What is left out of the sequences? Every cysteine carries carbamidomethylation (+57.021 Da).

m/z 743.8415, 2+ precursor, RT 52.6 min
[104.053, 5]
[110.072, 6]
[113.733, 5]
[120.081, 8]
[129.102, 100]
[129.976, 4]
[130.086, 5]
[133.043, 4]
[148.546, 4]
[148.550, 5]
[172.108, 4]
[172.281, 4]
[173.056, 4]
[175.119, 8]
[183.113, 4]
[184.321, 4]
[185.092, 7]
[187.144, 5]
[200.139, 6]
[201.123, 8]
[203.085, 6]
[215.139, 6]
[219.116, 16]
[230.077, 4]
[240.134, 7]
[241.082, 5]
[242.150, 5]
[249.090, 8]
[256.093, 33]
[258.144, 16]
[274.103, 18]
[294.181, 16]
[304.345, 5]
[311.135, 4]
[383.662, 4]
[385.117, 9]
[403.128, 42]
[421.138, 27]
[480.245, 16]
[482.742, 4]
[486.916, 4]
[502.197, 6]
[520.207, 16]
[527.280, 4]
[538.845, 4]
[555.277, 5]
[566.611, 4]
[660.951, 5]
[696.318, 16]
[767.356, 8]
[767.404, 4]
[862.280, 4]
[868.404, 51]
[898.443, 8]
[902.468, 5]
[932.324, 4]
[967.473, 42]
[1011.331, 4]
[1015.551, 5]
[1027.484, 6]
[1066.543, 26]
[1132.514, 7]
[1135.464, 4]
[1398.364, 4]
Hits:
#1 DGTM(ox)VVTASEGEKF: 99%
Chemical formula: C62H99N15O25S
Calculated mass: 1485.6657 Da
Mass error: +1.8 ppm
Matched intensity: 55%
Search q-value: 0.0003
Precursor neutral mass: 1485.668 Da
Peptide ends: one end was not made by the enzyme
Residues the ladder does not order: D1-G2, S9-E10, G11-E12, K13-F14
Annotation: 104.053 (immonium M), 120.081 (immonium F), 173.056 (b2), 183.113 (internal VT-H2O), 201.123 (internal VT), 240.134 (internal EK-H2O), 249.090 (internal TM(ox)), 256.093 (b3-H2O), 258.144 (internal EK), 274.103 (b3), 294.181 (y2), 403.128 (b4-H2O), 421.138 (b4), 480.245 (y4), 502.197 (b5-H2O), 520.207 (b5), 555.277 (b6-CH4SO), 696.318 (y6), 767.356 (y7), 868.404 (y8), 967.473 (y9), 1066.543 (y10)

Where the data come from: The peptides result from digestion with trypsin. Instrument: Q Exactive.